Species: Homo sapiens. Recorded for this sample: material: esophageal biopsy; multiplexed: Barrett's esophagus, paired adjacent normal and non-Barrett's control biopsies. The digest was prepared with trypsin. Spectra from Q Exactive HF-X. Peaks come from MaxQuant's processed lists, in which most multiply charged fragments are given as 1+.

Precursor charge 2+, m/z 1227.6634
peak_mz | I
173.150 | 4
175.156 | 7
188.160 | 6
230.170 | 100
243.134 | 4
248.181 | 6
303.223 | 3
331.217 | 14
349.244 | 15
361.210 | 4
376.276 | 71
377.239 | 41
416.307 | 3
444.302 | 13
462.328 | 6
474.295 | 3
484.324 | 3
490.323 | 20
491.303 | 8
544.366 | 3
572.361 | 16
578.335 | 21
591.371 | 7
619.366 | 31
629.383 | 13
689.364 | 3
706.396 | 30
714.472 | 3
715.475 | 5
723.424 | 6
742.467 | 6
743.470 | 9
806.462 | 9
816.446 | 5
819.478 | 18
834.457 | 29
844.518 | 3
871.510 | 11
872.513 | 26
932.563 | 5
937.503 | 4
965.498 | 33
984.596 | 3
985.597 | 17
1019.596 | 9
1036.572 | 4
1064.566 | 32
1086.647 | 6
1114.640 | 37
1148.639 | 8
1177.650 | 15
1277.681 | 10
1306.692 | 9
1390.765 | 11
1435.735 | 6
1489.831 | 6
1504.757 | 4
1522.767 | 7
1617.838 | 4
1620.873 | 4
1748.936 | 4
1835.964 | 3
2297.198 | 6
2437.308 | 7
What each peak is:
mz,ion
230.170,tag ion
243.134,int. LE
349.244,a(1)
376.276,y(1)
377.239,b(1)
462.328,a(2)
490.323,b(2)
491.303,y(2)
578.335,y(3)
591.371,a(3)
619.366,b(3)
689.364,y(4)-NH3
706.396,b(4)
806.462,a(5)
816.446,b(5)-H2O
819.478,y(5)
834.457,b(5)
932.563,y(6)
937.503,a(6)
965.498,b(6)
1019.596,y(7)
1036.572,a(7)
1064.566,b(7)
1148.639,y(8)
1177.650,b(8)
1277.681,y(9)
1306.692,b(9)
1390.765,y(10)
1435.735,b(10)
1489.831,y(11)
1504.757,b(11)-H2O
1522.767,b(11)
1617.838,b(12)-H2O
1620.873,y(12)
1748.936,b(13)
1835.964,y(14)
Putative peptide: (+229.16)-FLESQMVIEESILQSDK(+229.16)
Confidence: 0.99
Other contenders: nothing close
Modifications: a TMT 6/10/11-plex tag on the N-terminus and a TMT 6/10/11-plex tag on K17 | Molecular formula: C103[13C]8H182N22[15N]2O35S | Share of listed intensity explained: 71% | Stretches of unproven order: none